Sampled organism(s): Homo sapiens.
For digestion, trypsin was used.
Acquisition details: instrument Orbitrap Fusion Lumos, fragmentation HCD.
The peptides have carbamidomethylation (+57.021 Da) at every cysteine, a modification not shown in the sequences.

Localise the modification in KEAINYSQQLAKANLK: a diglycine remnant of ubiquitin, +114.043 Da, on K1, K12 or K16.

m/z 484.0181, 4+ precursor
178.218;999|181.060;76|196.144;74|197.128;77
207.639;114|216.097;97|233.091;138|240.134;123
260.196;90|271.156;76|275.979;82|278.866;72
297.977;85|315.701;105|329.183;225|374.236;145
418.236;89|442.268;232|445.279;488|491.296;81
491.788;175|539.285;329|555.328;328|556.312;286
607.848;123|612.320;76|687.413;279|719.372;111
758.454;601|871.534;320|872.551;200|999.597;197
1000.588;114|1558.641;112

Site: K12. Peptide: KEAINYSQQLAK(gg)ANLK. Supporting ion data: y2 at 260.196 and y4 at 445.279. Fit: K12, not K16. Checked against y5 at 687.413, y6 at 758.454 and y7 at 871.534: K12 fits, no fit for K1.

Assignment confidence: very strong, 99%
Fragment annotation: 216.10 internal-SQ, 240.13 b2-H2O, 260.20 y2, 329.18 b3, 374.24 y3, 442.27 b4, 445.28 y4, 491.79 y8-NH3 2+, 539.29 b5-NH3, 555.33 internal-QLAK(gg), 556.31 b5, 607.85 y10 2+, 687.41 y5, 719.37 b6, 758.45 y6, 871.53 y7, 999.60 y8